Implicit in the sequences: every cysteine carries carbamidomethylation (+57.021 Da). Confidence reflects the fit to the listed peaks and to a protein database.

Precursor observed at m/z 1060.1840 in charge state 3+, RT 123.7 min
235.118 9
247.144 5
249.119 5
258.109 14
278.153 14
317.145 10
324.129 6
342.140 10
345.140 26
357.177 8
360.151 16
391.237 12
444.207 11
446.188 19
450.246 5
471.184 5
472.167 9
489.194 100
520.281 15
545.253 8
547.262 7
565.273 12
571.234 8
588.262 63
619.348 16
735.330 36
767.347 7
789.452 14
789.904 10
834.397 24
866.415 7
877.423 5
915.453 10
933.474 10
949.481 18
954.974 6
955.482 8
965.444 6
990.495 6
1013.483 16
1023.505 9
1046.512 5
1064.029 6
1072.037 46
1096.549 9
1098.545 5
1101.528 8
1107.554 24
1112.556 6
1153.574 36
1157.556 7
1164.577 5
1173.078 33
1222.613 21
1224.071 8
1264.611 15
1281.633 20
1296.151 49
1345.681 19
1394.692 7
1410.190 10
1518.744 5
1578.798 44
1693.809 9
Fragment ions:
internal PH 235.118
internal VF 247.144
internal QE 258.109
y2 278.153
b3-H2O 342.140
internal SQE 345.140
internal QEV 357.177
b3 360.151
y3 391.237
internal SQEV 444.207
internal PHSK 450.246
b4-H2O 471.184
b4-NH3 472.167
b4 489.194
y4 520.281
internal PHSKD 565.273
b5-NH3 571.234
b5 588.262
y5 619.348
b6 735.330
y7 789.452
y14++ 789.904
b7 834.397
y8 949.481
y17++ 954.974
y17++ isotope 955.482
b8 965.444
b18++ 1013.483
y18++ 1023.505
y19++ 1072.037
y9 1096.549
y20-H2O++ 1098.545
y20++ 1107.554
y10 1153.574
y21-NH3++ 1164.577
y21++ 1173.078
y22++ 1222.613
b22++ 1224.071
y11-NH3 1264.611
y11 1281.633
y23++ 1296.151
y24++ 1345.681
y25++ 1410.190
y14 1578.798
y15 1693.809
Interpretation: (+43.01)-TSQEVFVMAPHSKDPSIQGFCGIVEIMK [fairly confident, 85%]
Theoretical neutral mass: 3177.5297 Da
Error: +0.1 ppm
Explained intensity: 86%
Bond coverage: 21 of 27
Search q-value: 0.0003
Protein's organism: Nematostella vectensis
Measured neutral mass: 3177.530 Da

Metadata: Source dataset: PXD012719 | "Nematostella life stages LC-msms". Sample source (organism): Nematostella vectensis. The sample was digested using trypsin. Tandem mass spectra were obtained on Q Exactive by means of HCD fragmentation.